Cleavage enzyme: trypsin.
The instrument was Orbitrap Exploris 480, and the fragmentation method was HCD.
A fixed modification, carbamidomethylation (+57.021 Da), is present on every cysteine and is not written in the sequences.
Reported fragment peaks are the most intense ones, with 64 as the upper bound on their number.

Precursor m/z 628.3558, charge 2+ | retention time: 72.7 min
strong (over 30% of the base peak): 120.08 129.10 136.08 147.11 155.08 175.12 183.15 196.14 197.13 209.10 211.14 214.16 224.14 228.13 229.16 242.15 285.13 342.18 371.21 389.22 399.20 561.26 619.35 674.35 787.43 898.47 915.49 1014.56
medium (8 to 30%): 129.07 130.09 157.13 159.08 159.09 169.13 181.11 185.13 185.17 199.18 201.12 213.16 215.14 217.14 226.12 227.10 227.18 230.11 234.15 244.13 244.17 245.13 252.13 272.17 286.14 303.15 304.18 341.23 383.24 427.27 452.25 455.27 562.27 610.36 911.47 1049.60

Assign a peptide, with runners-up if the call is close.
QIVQLLGDVDR
Match confidence: secure, 99%

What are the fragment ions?
175.12 -> y1 | 214.16 -> a2 | 224.14 -> b2-18 | 242.15 -> b2 | 286.14 -> int. LGD | 371.21 -> y3-18 | 389.22 -> y3 | 452.25 -> b4-17 | 561.26 -> y5 | 619.35 -> parent-18^2+ | 674.35 -> y6 | 787.43 -> y7 | 898.47 -> y8-17 | 915.49 -> y8 | 1014.56 -> y9

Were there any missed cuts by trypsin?
Missed cleavages: none.

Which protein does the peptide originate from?
phosphoglycerate mutase (2,3-diphosphoglycerate-independent) (SEUCBS140593_004605, A0ABP0BPM1, Sporothrix eucalyptigena), residues 269 to 279 (not unique: other genes encoding it, 2).

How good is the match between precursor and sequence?
A theoretical m/z of 628.3539 puts the error at +3.1 ppm.

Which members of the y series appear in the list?
y1, y3, y5, y6, y7, y8 and y9.